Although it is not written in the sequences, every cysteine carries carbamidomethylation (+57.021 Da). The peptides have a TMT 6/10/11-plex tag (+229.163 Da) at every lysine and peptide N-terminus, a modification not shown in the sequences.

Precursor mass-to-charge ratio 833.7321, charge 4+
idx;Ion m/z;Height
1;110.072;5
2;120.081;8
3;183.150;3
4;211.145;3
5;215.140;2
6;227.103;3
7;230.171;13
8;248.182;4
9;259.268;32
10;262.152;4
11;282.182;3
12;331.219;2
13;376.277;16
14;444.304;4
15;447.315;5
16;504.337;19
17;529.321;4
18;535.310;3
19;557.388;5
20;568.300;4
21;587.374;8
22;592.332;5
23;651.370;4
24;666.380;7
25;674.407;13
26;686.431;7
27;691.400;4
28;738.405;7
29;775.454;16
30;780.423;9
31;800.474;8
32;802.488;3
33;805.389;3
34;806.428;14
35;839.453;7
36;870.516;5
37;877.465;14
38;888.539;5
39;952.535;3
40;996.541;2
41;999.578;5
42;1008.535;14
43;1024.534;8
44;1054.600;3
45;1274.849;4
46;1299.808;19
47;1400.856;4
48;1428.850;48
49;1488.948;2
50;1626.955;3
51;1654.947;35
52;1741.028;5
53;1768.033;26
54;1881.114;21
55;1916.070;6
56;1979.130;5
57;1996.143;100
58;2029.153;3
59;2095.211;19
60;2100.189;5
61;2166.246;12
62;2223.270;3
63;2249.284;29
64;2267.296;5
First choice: TIIENAAKEPEIIDVATLLTSM(ox)GAK
Confidence in the match: confident
Could also be: none
Modified residues: oxidation on M22; Molecular formula: C139[13C]12H258N31[15N]3O46S; Calculated mass: 3330.8929 Da; Matched intensity: 71%; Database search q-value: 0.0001; Protein: UDP-N-acetylglucosamine 1-carboxyvinyltransferase 2 (murAB, P19670); Taxon: Bacillus subtilis; Neutral mass: 3330.899 Da; Order not shown by the fragments: A6-K8, P10-E11
Interpreted peaks:
- 215.140: int(TL)
- 227.103: int(EP)
- 230.171: cleaved tag
- 331.219: b1
- 376.277: y1
- 444.304: b2
- 447.315: y2
- 504.337: y3
- 557.388: b3
- 568.300: int(PEIID)
- 587.374: y4-CH4SO
- 651.370: y4
- 674.407: y5-CH4SO
- 686.431: b4
- 738.405: y5
- 775.454: y6-CH4SO
- 800.474: b5
- 839.453: y6
- 888.539: y7-CH4SO
- 952.535: y7
- 1299.808: b8
- 1400.856: a9
- 1428.850: b9
- 1626.955: a11
- 1654.947: b11
- 1768.033: b12
- 1881.114: b13
- 1979.130: b14-NH3
- 1996.143: b14
- 2095.211: b15
- 2166.246: b16
- 2249.284: b17-H2O
- 2267.296: b17

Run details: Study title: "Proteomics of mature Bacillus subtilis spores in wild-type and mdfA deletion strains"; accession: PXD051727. Sample organism: Bacillus subtilis PY79. Sample conditions: strain: PY79; material: mature spores; extract: high pH reversed-phase peptide fraction; fraction: 5. Proteolysis: trypsin. For these measurements the instrument was Orbitrap Fusion.